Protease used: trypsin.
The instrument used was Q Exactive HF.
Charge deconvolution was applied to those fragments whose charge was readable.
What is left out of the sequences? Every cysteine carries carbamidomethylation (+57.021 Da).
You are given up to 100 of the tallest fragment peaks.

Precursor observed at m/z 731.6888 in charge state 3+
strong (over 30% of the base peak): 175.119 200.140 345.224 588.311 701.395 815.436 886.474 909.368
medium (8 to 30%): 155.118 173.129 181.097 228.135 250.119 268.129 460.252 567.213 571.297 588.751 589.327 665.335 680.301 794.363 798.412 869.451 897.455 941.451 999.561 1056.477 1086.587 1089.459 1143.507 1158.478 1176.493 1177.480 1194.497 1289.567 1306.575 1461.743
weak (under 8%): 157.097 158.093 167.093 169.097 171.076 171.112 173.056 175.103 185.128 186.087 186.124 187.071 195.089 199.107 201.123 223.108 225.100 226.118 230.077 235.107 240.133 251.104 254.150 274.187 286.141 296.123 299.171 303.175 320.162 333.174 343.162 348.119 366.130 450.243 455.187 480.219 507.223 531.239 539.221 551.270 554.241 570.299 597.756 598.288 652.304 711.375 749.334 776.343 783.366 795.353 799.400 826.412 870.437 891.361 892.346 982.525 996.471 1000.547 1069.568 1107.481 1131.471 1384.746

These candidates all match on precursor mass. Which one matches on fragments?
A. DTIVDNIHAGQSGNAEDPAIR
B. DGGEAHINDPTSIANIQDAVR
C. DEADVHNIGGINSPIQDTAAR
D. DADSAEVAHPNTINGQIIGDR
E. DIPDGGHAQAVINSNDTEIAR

B, i.e. DGGEAHINDPTSIANIQDAVR. Matching the b and y ions to the spectrum gives 1 for A, 20 for B, 1 for C, 7 for D and 2 for E.

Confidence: 99%
Peak labels: 175.12 is y1 | 274.19 is y2 | 345.22 is y3 | 460.25 is y4 | 588.31 is y5 | 701.40 is y6 | 815.44 is y7 | 886.47 is y8 | 999.56 is y9 | 1086.59 is y10 | 173.06 is b2 | 230.08 is b3 | 567.21 is b6 | 680.30 is b7 | 909.37 is b9 | 455.19 is b9^2+ | 1107.48 is b11 | 554.24 is b11^2+ | 1194.50 is b12 | 597.76 is b12^2+ | 158.09 is y1-17 | 570.30 is y5-18 | 286.14 is y5-17^2+ | 798.41 is y7-17 | 869.45 is y8-17 | 982.53 is y9-17 | 1069.57 is y10-17 | 776.34 is b8-18 | 891.36 is b9-18 | 892.35 is b9-17 | 1089.46 is b11-18 | 1176.49 is b12-18 | 1177.48 is b12-17 | 588.75 is b12-18^2+ | 1289.57 is b13-18 | 539.22 is a6 | 652.30 is a7 | 171.11 is int AV | 173.13 is int SI-28 | 181.10 is int PT-18 | 185.13 is int IA | 186.09 is int AN | 187.07 is int GE | 199.11 is int PT | 200.14 is int IN-28 | 201.12 is int SI | 228.14 is int IN | 299.17 is int IAN | 343.16 is int IND | 480.22 is int HIND